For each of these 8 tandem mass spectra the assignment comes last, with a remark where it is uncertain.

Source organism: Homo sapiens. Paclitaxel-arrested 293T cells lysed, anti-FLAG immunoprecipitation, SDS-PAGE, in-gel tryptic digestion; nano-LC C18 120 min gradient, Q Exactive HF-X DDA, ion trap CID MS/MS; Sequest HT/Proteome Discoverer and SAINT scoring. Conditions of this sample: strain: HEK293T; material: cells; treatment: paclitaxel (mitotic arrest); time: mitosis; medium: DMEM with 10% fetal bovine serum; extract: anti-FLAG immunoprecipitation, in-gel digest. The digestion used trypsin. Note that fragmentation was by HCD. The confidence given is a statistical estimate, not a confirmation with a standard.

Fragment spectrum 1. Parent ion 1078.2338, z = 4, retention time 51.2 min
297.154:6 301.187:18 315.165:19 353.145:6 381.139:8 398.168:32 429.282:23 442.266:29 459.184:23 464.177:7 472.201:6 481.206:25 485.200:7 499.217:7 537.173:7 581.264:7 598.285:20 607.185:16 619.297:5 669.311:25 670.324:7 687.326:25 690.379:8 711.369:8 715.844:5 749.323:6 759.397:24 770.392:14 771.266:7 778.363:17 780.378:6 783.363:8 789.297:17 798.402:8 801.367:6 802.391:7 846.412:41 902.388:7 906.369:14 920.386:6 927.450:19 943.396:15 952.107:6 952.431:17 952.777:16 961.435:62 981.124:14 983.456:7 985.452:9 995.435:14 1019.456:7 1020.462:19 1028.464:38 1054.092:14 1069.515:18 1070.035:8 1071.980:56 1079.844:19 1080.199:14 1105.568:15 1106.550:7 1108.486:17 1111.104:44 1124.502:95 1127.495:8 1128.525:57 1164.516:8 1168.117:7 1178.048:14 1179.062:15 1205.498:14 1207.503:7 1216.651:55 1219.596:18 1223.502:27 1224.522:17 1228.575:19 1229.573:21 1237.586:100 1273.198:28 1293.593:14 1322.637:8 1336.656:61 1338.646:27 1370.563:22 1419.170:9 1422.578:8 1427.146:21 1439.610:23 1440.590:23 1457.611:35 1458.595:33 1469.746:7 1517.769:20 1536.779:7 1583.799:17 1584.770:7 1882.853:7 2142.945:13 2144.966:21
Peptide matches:
1. ENSDKINC(cam)FDFSPNGETVISSSDDDSIVLYDC(cam)QEGKPK (0.98)
Assigned peaks: 297.15 [int(EGK-H2O)], 315.17 [int(EGK)], 398.17 [int(PNGE)], 429.28 [y4], 472.20 [b8-H2O++], 481.21 [b8++], 499.22 [int(PNGET)], 537.17 [int(NC(cam)FD)], 598.29 [int(PNGETV)], 619.30 [y10++], 669.31 [b6-H2O], 687.33 [b6], 783.36 [b7-H2O], 801.37 [b7], 846.41 [y7], 943.40 [b8-H2O], 961.44 [y8], 1019.46 [y18-H2O++], 1028.46 [y18++], 1071.98 [y19++], 1108.49 [b9], 1124.50 [y9], 1128.53 [y20++], 1178.05 [y21++], 1205.50 [b10-H2O], 1219.60 [y10-H2O], 1223.50 [b10], 1228.58 [y22++], 1237.59 [y10], 1336.66 [y11], 1370.56 [b11], 1422.58 [b26-NH3++], 1427.15 [y26++], 1439.61 [b12-H2O], 1440.59 [b12-NH3], 1457.61 [b12], 1536.78 [y13], 2142.95 [y19]

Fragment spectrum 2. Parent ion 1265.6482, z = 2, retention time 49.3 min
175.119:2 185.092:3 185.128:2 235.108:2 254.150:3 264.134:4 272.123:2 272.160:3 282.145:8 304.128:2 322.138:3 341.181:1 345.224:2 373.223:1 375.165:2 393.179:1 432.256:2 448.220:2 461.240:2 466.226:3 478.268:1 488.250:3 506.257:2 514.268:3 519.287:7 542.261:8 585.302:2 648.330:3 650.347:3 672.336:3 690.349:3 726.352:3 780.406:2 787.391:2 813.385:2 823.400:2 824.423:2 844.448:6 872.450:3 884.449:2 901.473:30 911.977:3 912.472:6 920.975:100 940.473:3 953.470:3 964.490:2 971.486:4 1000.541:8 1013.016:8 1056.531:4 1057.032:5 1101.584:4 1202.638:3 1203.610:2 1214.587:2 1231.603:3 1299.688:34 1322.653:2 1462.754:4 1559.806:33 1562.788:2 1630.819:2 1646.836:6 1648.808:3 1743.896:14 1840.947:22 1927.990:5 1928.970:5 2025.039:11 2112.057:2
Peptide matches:
1. LASFSPSPPSPYPTTVGPVESSGLR (0.99)
Assigned peaks: 175.12 [y1], 185.09 [int(SP)], 185.13 [b2], 235.11 [int(SF)], 254.15 [b3-H2O], 264.13 [int(PSP-H2O)], 272.12 [int(SPS)], 272.16 [b3], 282.15 [int(PSP)], 304.13 [int(SFS-H2O)], 322.14 [int(SFS)], 345.22 [y3], 393.18 [int(ASFS)], 432.26 [y4], 466.23 [int(PSPPS)], 478.27 [a5], 488.25 [b5-H2O], 506.26 [b5], 519.29 [y5], 542.26 [int(PPSPY)], 585.30 [b6-H2O], 648.33 [y6], 650.35 [y13++], 672.34 [b7-H2O], 690.35 [b7], 780.41 [y15++], 787.39 [b8], 844.45 [y8], 872.45 [y17++], 884.45 [b9], 901.47 [y9], 911.98 [y18-H2O++], 912.47 [y18-H2O++ M+1], 920.98 [y18++], 953.47 [b10-H2O], 964.49 [y19++], 971.49 [b10], 1000.54 [y10], 1013.02 [y20++], 1056.53 [y21++], 1057.03 [y21++ M+1], 1101.58 [y11], 1202.64 [y12], 1203.61 [a12], 1231.60 [b12], 1299.69 [y13], 1462.75 [y14], 1559.81 [y15], 1646.84 [y16], 1743.90 [y17], 1840.95 [y18], 1927.99 [y19], 2025.04 [y20], 2112.06 [y21]

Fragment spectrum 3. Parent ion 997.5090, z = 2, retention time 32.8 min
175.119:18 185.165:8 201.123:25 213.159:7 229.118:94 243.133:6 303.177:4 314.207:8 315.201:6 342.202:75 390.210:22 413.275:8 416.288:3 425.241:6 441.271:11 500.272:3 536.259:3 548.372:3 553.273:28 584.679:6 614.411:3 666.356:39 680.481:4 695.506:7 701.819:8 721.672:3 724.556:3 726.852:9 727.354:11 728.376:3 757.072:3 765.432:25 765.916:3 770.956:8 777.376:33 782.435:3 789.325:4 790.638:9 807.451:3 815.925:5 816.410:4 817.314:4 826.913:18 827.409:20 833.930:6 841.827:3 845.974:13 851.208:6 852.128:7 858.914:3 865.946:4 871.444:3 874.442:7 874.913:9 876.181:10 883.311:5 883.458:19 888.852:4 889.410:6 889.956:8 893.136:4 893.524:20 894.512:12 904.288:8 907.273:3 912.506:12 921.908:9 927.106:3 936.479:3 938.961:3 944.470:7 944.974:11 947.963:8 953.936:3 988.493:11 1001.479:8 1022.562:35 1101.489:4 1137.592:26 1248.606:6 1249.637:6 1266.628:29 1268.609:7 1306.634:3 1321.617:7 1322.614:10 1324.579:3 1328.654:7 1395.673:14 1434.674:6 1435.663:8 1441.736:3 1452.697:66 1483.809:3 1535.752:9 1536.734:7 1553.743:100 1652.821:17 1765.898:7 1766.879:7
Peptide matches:
1. VELVTGEEDEKVLYSQR (0.99)
Assigned peaks: 175.12 [y1], 185.17 [int(LV-CO)], 201.12 [a2], 213.16 [int(LV)], 229.12 [b2], 243.13 [int(EL)], 303.18 [y2], 314.21 [a3], 342.20 [b3], 390.21 [y3], 413.28 [a4], 441.27 [b4], 553.27 [y4], 666.36 [y5], 726.85 [y12++], 727.35 [y12++ M+1], 728.38 [b7], 765.43 [y6], 777.38 [y13++], 826.91 [y14++], 827.41 [y14++ M+1], 874.44 [y15-H2O++], 883.46 [y15++], 893.52 [y7], 938.96 [y16-H2O++], 947.96 [y16++], 988.49 [precursor-H2O++], 1022.56 [y8], 1101.49 [b10], 1137.59 [y9], 1266.63 [y10], 1328.65 [b12], 1395.67 [y11], 1434.67 [y12-H2O], 1435.66 [y12-NH3], 1441.74 [b13], 1452.70 [y12], 1553.74 [y13], 1652.82 [y14], 1765.90 [y15]

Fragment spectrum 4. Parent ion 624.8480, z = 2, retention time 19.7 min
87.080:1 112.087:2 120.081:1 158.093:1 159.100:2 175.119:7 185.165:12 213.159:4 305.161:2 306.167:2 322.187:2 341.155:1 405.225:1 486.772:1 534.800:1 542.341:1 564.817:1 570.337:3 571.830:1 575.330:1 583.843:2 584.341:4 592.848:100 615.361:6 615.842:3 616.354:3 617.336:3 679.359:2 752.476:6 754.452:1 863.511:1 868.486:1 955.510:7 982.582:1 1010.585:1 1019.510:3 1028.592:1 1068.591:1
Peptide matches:
1. VLSNRPIM(ox)FR (0.90)
Assigned peaks: 112.09 [immonium R-NH3], 120.08 [immonium F], 158.09 [y1-NH3], 175.12 [y1], 185.17 [a2], 213.16 [b2], 305.16 [y2-NH3], 322.19 [y2], 405.23 [y3-CH4SO], 542.34 [a5], 570.34 [b5], 592.85 [precursor-CH4SO++], 615.36 [y5-CH4SO], 615.84 [precursor-H2O++], 679.36 [y5], 863.51 [b8-CH4SO], 1019.51 [y8-NH3]

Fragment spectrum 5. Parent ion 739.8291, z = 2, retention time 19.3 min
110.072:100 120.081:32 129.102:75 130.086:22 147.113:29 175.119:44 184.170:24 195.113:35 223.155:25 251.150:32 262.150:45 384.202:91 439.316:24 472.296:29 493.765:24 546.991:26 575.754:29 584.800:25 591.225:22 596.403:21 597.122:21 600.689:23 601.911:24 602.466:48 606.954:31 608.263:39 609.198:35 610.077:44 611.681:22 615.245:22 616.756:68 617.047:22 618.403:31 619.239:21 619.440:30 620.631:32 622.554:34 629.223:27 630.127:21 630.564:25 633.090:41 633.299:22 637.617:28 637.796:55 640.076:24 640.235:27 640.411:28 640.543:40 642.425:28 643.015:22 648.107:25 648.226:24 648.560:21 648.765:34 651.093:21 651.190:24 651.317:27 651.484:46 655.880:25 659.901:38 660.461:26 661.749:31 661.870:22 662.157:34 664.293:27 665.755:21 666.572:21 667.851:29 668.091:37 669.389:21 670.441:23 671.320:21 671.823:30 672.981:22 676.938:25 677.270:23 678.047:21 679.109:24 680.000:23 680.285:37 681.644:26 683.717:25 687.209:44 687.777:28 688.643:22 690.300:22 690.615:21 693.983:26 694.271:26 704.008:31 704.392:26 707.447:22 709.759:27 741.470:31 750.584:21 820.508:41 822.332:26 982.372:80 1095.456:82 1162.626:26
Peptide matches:
1. VFHLC(cam)C(cam)SSPESR (0.99)
Assigned peaks: 110.07 [immonium H], 120.08 [immonium F], 175.12 [y1], 262.15 [y2], 384.20 [b3], 616.76 [y10++], 690.30 [y11++], 822.33 [y7], 982.37 [y8], 1095.46 [y9]

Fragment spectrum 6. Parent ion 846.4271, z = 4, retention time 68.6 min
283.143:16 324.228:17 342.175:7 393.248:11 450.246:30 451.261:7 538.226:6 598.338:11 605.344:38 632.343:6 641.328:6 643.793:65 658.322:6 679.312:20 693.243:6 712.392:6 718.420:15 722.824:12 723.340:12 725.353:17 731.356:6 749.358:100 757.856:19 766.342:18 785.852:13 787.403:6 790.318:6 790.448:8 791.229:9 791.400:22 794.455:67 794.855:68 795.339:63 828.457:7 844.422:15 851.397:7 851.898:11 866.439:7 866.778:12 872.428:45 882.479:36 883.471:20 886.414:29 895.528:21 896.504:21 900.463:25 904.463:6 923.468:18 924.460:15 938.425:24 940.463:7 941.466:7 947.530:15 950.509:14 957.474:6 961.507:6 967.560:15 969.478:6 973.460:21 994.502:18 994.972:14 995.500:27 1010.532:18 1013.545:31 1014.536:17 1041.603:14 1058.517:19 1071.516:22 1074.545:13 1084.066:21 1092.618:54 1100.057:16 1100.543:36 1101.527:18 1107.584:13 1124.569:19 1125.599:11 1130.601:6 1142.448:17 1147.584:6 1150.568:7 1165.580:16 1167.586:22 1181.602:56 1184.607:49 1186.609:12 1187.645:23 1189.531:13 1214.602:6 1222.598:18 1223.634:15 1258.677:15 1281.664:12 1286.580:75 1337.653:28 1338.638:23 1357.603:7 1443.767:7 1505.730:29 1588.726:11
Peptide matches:
1. GNPGFSGLNLNIPILSSLGSSAPSESHPSDFQR (0.99)
Assigned peaks: 283.14 [y4++], 324.23 [int(IPI)], 450.25 [y3], 538.23 [int(PSESH)], 643.79 [y11++], 679.31 [y12++], 722.82 [y13++], 731.36 [y6-H2O], 749.36 [y6], 766.34 [y14++], 785.85 [y15-H2O++], 794.86 [y15++], 851.40 [y16++], 851.90 [y16++ M+1], 886.41 [y7], 938.43 [y18++], 940.46 [b10-NH3], 941.47 [b10-NH3 M+1], 957.47 [b10], 973.46 [y8], 994.97 [y19++], 1071.52 [b11], 1100.06 [y21++], 1147.58 [y22-H2O++], 1167.59 [b12-NH3], 1184.61 [b12], 1189.53 [y10], 1281.66 [b13], 1286.58 [y11], 1357.60 [y12], 1588.73 [y15]

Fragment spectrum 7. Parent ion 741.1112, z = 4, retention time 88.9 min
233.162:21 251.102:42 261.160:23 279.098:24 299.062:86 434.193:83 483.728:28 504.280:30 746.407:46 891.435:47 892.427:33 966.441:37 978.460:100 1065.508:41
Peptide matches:
1. GHSHFVSDVVISSDGQFALSGSWDGTLR (0.60)
Assigned peaks: 434.19 [b8++], 483.73 [b9++], 891.44 [y8], 892.43 [y17++], 966.44 [b9], 978.46 [y9], 1065.51 [b10]

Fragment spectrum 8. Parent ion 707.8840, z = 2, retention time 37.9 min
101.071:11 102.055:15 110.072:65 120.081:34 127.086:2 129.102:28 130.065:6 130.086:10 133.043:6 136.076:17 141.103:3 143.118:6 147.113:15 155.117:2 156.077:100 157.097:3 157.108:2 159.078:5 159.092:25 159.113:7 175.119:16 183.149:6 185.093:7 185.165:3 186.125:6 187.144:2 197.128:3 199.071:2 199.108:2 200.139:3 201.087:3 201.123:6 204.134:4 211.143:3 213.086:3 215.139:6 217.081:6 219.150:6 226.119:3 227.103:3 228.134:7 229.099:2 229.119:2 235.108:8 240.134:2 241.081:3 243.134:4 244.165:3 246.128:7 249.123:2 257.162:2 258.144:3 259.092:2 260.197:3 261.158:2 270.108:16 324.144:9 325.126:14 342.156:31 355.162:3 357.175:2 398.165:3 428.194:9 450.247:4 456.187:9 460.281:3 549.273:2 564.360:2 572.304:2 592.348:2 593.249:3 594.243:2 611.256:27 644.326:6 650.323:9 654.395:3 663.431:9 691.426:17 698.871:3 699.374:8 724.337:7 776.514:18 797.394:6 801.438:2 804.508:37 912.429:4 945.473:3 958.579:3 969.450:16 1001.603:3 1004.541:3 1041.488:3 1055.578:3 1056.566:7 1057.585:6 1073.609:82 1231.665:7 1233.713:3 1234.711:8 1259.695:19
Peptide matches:
1. RPAGPLVLPGDWH (0.99)
Assigned peaks: 110.07 [immonium H], 156.08 [y1], 159.09 [immonium W], 183.15 [int(PL-CO)], 211.14 [int(PL)], 226.12 [int(PAG)], 270.11 [int(PGD)], 324.14 [y2-H2O], 342.16 [y2], 456.19 [int(PGDW)], 564.36 [a6], 572.30 [y11-H2O++], 592.35 [b6], 593.25 [y5-H2O], 611.26 [y5], 663.43 [a7], 691.43 [b7], 698.87 [precursor-H2O++], 699.37 [precursor-NH3++], 724.34 [y6], 776.51 [a8], 804.51 [b8], 958.58 [b10], 1056.57 [b11-NH3], 1073.61 [b11], 1259.70 [b12]